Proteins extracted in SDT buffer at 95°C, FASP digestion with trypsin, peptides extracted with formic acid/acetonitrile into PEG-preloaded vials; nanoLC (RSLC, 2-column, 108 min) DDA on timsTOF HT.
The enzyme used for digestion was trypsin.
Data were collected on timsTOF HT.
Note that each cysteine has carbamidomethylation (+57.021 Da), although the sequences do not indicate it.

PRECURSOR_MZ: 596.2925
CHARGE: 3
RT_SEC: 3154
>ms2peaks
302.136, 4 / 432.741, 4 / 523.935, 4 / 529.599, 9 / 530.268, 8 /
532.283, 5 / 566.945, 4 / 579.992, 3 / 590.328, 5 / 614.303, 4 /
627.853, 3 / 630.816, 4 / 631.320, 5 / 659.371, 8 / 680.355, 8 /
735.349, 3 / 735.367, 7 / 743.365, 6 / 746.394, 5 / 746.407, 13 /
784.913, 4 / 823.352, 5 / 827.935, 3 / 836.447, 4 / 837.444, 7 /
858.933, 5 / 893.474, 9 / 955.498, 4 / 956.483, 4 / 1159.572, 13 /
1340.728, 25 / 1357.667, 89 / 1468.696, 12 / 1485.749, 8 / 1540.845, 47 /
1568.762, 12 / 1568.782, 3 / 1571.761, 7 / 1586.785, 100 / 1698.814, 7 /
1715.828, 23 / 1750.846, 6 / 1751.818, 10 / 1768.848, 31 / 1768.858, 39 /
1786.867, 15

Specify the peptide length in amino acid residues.
16 residues in total.

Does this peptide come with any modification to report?
None.

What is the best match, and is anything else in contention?
AETQPTHEFSLDNGLK (confident)

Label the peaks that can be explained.
b3: 302.136
y14+++: 529.599
y11++: 630.816
y11++ isotope: 631.320
y6: 659.371
y13++: 743.365
y7: 746.407
y8: 893.474
y10: 1159.572
y12: 1357.667
y13-NH3: 1468.696
y13: 1485.749
y14-H2O: 1568.762
y14: 1586.785
y15-NH3: 1698.814
y15: 1715.828
prec: 1786.867